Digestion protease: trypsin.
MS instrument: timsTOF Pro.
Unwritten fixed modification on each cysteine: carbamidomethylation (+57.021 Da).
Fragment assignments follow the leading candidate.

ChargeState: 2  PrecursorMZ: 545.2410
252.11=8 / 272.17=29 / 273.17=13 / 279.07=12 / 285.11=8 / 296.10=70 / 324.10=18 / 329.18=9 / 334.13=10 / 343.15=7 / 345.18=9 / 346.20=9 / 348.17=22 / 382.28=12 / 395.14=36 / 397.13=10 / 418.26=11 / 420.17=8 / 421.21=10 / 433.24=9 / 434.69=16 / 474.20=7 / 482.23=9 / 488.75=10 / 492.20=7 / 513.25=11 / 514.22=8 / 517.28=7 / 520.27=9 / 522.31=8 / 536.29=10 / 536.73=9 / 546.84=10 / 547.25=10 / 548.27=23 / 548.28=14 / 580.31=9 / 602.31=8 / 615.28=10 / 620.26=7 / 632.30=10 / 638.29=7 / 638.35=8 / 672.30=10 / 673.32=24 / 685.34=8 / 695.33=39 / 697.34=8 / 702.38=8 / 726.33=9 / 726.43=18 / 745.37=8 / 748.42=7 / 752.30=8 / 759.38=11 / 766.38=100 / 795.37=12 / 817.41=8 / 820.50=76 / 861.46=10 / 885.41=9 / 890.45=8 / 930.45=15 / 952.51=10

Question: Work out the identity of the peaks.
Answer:
| m/z | ion |
|---|---|
| 433.24 | y4 |
| 548.27 | y5 +D |
| 695.33 | y6 +F |
| 348.17 | y6^2 |
| 766.38 | y7 +A |
| 324.10 | b2 +CY |
| 395.14 | b3 +A |
| 345.18 | y3-17 |
| 296.10 | a2 |
| 536.73 | parent-17^2 |

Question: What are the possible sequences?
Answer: CYAFDASQK (prob. 90%)

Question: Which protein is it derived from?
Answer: 6-phosphogluconolactonase, cycloisomerase 2 family (SAMN05444388_102229, A0A1M5IS92), residues 195 to 203.

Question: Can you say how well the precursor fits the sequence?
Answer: The calculated m/z comes out at 545.2371, for an error of +7.1 ppm.

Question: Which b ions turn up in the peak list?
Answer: b2 and b3.

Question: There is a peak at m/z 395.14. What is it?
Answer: Ion b3 is the peak at m/z 395.14: the first 3 residues (CYA), charge 1+.